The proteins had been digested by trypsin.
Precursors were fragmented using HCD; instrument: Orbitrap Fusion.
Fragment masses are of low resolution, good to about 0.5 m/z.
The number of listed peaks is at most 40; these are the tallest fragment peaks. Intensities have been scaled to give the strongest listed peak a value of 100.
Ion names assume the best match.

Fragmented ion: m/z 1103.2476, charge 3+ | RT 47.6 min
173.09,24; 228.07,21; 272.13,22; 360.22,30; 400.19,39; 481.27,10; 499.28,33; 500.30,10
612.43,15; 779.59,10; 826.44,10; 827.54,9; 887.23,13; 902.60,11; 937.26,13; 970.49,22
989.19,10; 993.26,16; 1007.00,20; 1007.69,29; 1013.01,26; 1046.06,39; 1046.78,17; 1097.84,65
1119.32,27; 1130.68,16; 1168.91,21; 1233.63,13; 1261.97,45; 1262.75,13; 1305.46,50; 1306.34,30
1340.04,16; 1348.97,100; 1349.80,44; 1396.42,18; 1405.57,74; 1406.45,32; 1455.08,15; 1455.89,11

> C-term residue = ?
It is lysine (K).

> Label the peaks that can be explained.
360.22 (y3 +GRK) | 902.60 (y8) | 887.23 (y16^2) | 993.26 (y18^2 +IV) | 1119.32 (y20^2 +HD) | 1168.91 (y21^2 +V) | 1233.63 (y22^2 +E) | 1261.97 (y23^2 +G) | 1305.46 (y24^2 +S) | 1348.97 (y25^2 +S) | 1405.57 (y26^2 +L) | 937.26 (y26^3) | 1455.08 (y27^2 +V) | 970.49 (y27^3) | 1013.01 (y28^3 +Q) | 1046.06 (y29^3 +V) | 173.09 (b2 +TA) | 272.13 (b3 +V) | 400.19 (b4 +Q) | 499.28 (b5 +V) | 612.43 (b6 +L) | 1396.42 (y26-18^2) | 481.27 (b5-18) | 826.44 (b9-17) | 1130.68 (b22-18^2) | 779.59 (y14^2 or y21^3) | 500.30 (b5 iso1)

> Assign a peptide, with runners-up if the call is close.
TAVQVLSSGEVHDIVSQKGQDVQTVNIDGRK [0.99]

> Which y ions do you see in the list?
y3, y8, y16, y18, y20, y21, y22, y23, y24, y25, y26, y27, y28 and y29.

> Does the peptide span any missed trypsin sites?
The chain stayed uncut after K18 and R30, which makes 2.